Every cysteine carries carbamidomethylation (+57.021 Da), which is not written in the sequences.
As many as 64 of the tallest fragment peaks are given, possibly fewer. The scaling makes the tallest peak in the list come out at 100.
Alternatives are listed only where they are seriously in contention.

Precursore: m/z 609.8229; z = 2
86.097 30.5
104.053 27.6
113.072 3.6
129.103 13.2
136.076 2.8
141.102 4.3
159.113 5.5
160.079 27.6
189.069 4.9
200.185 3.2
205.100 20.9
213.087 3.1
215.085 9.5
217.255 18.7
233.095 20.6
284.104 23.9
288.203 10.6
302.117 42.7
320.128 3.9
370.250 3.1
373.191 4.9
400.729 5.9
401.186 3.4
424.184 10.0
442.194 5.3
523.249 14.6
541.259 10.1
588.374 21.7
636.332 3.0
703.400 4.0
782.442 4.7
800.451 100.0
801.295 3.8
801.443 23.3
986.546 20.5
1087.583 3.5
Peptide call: MTSVPDAGTVLK
Match probability: 99%
Mods: none; Chemical formula: C52H91N13O18S; Error: -1.1 ppm; Cleavages seen: 6 of 11; Organism: Streptococcus mutans; Neutral mass: 1217.631 Da; Order not shown by the fragments: A7-K12
Assignments: 588.374 y6, 703.400 y7, 800.451 y8, 400.729 y8^2, 986.546 y10, 1087.583 y11, 233.095 b2, 320.128 b3, 129.103 y1-H2O, 782.442 y8-H2O, 215.085 b2-H2O, 302.117 b3-H2O, 401.186 b4-H2O, 205.100 a2, 213.087 internal-PD, 442.194 internal-PDAGT, 541.259 internal-PDAGTV, 86.097 Imm-L/I, 104.053 Imm-M

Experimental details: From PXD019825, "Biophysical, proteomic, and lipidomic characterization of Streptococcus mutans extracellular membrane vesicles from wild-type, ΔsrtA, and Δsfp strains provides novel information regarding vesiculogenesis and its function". organism=Streptococcus mutans serotype C. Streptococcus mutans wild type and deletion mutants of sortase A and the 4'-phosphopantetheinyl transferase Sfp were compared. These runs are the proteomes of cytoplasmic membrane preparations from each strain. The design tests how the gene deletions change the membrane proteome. Digestion protease: trypsin. Mass spectrometer: Q Exactive HF.